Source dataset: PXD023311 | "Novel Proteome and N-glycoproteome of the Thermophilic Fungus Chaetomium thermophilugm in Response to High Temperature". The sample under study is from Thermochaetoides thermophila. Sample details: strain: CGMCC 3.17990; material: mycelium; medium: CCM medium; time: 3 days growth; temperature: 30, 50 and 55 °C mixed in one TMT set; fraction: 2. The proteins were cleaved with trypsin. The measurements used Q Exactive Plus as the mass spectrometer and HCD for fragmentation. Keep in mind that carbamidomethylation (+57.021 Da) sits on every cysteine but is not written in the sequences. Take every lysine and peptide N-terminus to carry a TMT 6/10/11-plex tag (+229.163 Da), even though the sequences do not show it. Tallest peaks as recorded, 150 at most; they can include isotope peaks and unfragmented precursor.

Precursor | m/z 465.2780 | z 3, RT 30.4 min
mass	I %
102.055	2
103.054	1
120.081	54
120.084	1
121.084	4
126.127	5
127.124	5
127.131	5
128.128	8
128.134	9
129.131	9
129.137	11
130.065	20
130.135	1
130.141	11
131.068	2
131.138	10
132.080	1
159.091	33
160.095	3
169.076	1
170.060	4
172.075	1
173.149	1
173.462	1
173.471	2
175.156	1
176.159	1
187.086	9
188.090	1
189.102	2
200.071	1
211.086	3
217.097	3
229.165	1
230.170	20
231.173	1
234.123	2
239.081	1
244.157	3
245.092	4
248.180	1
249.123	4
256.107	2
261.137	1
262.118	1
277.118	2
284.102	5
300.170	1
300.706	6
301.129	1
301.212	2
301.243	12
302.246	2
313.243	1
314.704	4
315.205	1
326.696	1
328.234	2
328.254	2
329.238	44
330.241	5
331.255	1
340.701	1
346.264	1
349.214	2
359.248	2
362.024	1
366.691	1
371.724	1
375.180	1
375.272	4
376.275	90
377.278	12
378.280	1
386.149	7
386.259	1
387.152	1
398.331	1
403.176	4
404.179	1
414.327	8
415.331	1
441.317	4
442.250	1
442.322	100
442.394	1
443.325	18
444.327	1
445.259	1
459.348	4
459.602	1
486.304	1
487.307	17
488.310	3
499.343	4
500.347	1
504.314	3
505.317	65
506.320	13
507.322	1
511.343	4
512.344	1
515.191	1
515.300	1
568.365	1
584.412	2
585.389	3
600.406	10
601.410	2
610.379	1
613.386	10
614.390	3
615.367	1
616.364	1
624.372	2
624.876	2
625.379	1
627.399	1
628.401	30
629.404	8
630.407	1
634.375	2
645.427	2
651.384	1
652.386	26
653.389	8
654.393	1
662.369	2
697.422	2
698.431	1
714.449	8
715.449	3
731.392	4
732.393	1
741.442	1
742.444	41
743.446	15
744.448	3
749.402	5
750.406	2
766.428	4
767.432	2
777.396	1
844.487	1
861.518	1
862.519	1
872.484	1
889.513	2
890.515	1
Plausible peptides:
#1 VLWNFEK (0.99)
Modified residues: only the fixed ones | Monoisotopic mass: 1392.8171 Da | Intensity explained: 81% | Bonds covered: 6 of 6 | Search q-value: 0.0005 | Species: Chaetomium thermophilum | Neutral mass: 1392.812 Da | Residues the ladder does not order: none
Peaks accounted for:
- 102.06: imm. E
- 120.08: imm. F
- 121.08: imm. F iso1
- 126.13: reporter
- 127.12: reporter
- 127.13: reporter
- 128.13: reporter
- 128.13: reporter
- 129.13: reporter
- 129.14: reporter
- 130.14: reporter
- 130.14: reporter
- 131.14: reporter
- 159.09: imm. W
- 160.10: imm. W iso1
- 230.17: cleaved tag
- 231.17: cleaved tag iso1
- 234.12: int(NF-CO)
- 244.16: y2-H2O++
- 249.12: int(FE-CO)
- 262.12: int(NF)
- 277.12: int(FE)
- 300.17: int(LW)
- 301.13: int(WN)
- 301.24: a1
- 302.25: a1 iso1
- 326.70: y3++
- 329.24: b1
- 330.24: b1 iso1
- 359.25: y1-NH3
- 376.28: y1
- 377.28: y1 iso1
- 378.28: y1 iso2
- 414.33: a2
- 415.33: a2 iso1
- 442.32: b2
- 443.33: b2 iso1
- 444.33: b2 iso2
- 459.60: p-NH3+++
- 487.31: y2-H2O
- 488.31: y2-H2O iso1
- 505.32: y2
- 506.32: y2 iso1
- 507.32: y2 iso2
- 600.41: a3
- 601.41: a3 iso1
- 628.40: b3
- 629.40: b3 iso1
- 630.41: b3 iso2
- 634.38: y3-H2O
- 652.39: y3
- 653.39: y3 iso1
- 654.39: y3 iso2
- 714.45: a4
- 715.45: a4 iso1
- 742.44: b4
- 743.45: b4 iso1
- 744.45: b4 iso2
- 749.40: y4-NH3
- 750.41: y4-NH3 iso1
- 766.43: y4
- 767.43: y4 iso1
- 861.52: a5
- 862.52: a5 iso1
- 872.48: b5-NH3
- 889.51: b5
- 890.52: b5 iso1